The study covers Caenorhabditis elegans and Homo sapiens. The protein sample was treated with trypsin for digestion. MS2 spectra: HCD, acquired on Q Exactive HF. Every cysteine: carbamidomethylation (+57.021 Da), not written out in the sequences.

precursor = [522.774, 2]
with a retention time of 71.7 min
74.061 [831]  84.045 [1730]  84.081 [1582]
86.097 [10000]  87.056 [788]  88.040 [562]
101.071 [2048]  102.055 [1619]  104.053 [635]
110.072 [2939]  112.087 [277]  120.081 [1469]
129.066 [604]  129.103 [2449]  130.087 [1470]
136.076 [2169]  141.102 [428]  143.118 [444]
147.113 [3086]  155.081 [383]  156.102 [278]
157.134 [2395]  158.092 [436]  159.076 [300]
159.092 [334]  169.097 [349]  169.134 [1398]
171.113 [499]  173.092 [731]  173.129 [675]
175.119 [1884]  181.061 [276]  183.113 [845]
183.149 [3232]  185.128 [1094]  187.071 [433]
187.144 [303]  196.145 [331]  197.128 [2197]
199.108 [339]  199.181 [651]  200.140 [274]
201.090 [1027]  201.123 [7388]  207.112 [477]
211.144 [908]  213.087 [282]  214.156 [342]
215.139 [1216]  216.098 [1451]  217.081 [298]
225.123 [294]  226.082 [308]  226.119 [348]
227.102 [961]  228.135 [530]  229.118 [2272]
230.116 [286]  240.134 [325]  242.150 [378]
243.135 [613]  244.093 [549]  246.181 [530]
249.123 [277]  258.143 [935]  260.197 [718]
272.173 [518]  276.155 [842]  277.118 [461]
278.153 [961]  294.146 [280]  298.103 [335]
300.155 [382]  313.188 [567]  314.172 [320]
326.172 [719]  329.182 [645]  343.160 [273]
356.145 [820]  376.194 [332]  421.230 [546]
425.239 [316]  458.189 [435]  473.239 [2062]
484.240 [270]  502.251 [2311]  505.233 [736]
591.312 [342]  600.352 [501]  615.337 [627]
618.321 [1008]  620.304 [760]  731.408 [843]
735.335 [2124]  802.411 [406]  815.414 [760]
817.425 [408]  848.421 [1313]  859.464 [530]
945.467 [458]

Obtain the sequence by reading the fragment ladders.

A neutral mass of 1043.533 Da follows from the precursor at m/z 522.774 with charge 2+.

y ladder from the C-terminus, baseline water + proton = 19.018:
y1 147.113: +128.095 = K
y2 278.153: +131.040 = M
y ion 620.304: +342.151 = a gap, not read here
y ion 735.335: +115.031 = D
y ion 848.421: +113.086 = L/I
y ion 945.467: +97.046 = P
From the last y ion to the intact peptide (MH+): 99.07 = V

b fragments, read from the N-terminus, starting with one proton (1.007):
b2 197.128: +196.121 = a gap that may be P + V (this step gives no order)
b4 425.239: +228.111 = a gap that may be D + L/I, or E + V, or M + P (this step gives no order)

Combined: VPLD<gap 342.151>MK. These steps give only the mass of each gap. I and L are not distinguished.

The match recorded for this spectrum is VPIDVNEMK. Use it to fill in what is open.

VNE weighs 342.154, for the gap of 342.151.
Total: 1043.532 Da calculated, 1043.533 Da from the precursor.

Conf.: 0.99
Peak assignments: y1 = 147.11; y2 = 278.15; y5 = 620.30; y6 = 735.34; y7 = 848.42; y8 = 945.47; y8^2 = 473.24; b2 = 197.13; b4 = 425.24; y1-H2O = 129.10; y1-NH3 = 130.09; a2 = 169.13; PID internal = 326.17; VNE internal = 343.16; DVNE internal = 458.19; immonium E-H2O = 84.05; immonium K-NH3 = 84.08; immonium L/I = 86.10; immonium N = 87.06; immonium D = 88.04; immonium E = 102.06; immonium M = 104.05